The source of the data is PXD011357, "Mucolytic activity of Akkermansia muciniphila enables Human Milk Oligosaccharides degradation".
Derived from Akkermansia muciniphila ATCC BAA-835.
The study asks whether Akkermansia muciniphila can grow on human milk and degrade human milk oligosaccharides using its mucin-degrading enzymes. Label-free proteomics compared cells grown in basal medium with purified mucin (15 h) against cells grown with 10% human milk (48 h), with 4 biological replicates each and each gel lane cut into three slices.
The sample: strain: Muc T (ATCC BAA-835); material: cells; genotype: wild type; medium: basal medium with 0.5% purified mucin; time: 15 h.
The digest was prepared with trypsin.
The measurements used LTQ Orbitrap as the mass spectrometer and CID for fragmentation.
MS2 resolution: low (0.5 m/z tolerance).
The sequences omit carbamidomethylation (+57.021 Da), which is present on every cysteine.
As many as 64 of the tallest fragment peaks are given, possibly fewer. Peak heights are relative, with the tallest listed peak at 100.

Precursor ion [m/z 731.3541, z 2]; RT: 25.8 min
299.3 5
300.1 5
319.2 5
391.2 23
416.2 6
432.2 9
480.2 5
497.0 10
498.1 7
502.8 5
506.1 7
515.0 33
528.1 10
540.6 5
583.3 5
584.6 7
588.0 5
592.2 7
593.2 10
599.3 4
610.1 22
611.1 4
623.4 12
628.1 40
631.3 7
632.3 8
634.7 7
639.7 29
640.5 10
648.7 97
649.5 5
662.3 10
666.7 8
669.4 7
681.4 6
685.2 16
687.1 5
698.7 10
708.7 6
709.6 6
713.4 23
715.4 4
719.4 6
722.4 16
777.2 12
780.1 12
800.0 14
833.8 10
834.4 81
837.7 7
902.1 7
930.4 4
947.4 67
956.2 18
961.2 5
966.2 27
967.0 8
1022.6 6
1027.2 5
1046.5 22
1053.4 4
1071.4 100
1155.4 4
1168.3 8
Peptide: SEAQVIGDRDPQF
Estimated confidence: 99%
Chemical formula: C62H96N18O23 | Monoisotopic mass: 1460.6896 Da | Mass error: +2.8 ppm | Explained intensity: 65% | Species: Akkermansia muciniphila | Observed mass: 1460.694 Da
Fragment matches:
391.2: y3+
506.1: y4+
662.3: y5+
777.2: y6+
834.4: y7+
947.4: y8+
1046.5: y9+
623.4: y11++
416.2: b4+
515.0: b5+
628.1: b6+
685.2: b7+
800.0: b8+
956.2: b9+
1071.4: b10+
1168.3: b11+
648.7: b12++
930.4: y8-NH3+
497.0: b5-H2O+
610.1: b6-H2O+
1053.4: b10-H2O+
722.4: precursor-H2O++